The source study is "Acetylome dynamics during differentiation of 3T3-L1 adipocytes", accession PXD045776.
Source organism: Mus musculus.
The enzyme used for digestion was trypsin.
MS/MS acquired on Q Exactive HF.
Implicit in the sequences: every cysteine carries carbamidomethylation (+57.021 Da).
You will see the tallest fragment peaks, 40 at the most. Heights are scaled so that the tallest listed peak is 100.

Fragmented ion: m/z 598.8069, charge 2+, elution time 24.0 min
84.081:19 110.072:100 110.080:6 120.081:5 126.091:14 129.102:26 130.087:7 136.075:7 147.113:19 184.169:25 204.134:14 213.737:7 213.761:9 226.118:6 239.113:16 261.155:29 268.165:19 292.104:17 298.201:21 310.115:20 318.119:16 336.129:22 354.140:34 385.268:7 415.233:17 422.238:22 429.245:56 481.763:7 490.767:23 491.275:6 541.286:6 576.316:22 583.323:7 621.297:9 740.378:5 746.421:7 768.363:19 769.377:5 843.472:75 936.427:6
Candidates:
1. DTHPK(+42.01)FPAGGK [very strong, 99%]
Modified residues: acetylation on K5; Calculated mass: 1195.5986 Da; Error: +0.6 ppm; Taxon: Mus musculus; Order not shown by the fragments: P7-A8
Assigned peaks: {"84.081": "imm K-NH3", "110.072": "imm H", "120.081": "imm F", "126.091": "imm K(ac)-NH3", "129.102": "y1-H2O", "130.087": "y1-NH3", "147.113": "y1", "204.134": "y2", "226.118": "internal-PAG", "239.113": "internal-TH", "261.155": "y3", "268.165": "internal-PK(+42.01)", "336.129": "b3-H2O", "354.140": "b3", "415.233": "internal-PK(+42.01)F", "422.238": "y8++", "429.245": "y5", "490.767": "y9++", "541.286": "y10++", "576.316": "y6", "583.323": "internal-PK(+42.01)FPA", "621.297": "b5", "746.421": "y7", "768.363": "b6", "843.472": "y8"}